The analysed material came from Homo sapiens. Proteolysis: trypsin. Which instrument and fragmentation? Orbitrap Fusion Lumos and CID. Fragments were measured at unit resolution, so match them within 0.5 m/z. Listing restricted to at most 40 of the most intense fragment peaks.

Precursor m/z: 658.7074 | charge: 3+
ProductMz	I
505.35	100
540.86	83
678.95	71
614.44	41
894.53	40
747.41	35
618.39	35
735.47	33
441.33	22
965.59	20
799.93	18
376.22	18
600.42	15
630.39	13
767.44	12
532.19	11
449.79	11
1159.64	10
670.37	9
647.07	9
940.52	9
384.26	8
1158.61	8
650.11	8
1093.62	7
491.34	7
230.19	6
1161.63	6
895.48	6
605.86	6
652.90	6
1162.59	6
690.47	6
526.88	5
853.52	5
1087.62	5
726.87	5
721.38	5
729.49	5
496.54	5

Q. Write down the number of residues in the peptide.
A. Residue count: 13.

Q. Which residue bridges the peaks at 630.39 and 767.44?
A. Spacing 137.05 -> histidine (H), residue mass 137.06.

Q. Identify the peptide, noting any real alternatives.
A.
* (tmt)-VTSLHNQAFEIEK(tmt) [confident]

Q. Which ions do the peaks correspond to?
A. 376.22 y1 +K(tmt) | 505.35 y2 +E | 618.39 y3 +I | 747.41 y4 +E | 894.53 y5 +F | 965.59 y6 +A | 1093.62 y7 +Q | 630.39 b4 | 767.44 b5 +H | 384.26 b5^2 | 441.33 b6^2 +N | 540.86 b8^2 +QA | 614.44 b9^2 +F | 678.95 b10^2 +E | 735.47 b11^2 +I | 799.93 b12^2 +E | 600.42 y3-H2O | 532.19 b8-H2O^2 or b8-NH3^2 | 652.90 parent-H2O^3 | 895.48 y5+i

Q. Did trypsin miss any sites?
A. Count: 0.

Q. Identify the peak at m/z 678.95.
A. It is b10^2 at m/z 678.95: the first 10 residues (VTSLHNQAFE), charge 2+.

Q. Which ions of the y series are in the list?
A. y1, y2, y3, y4, y5, y6 and y7.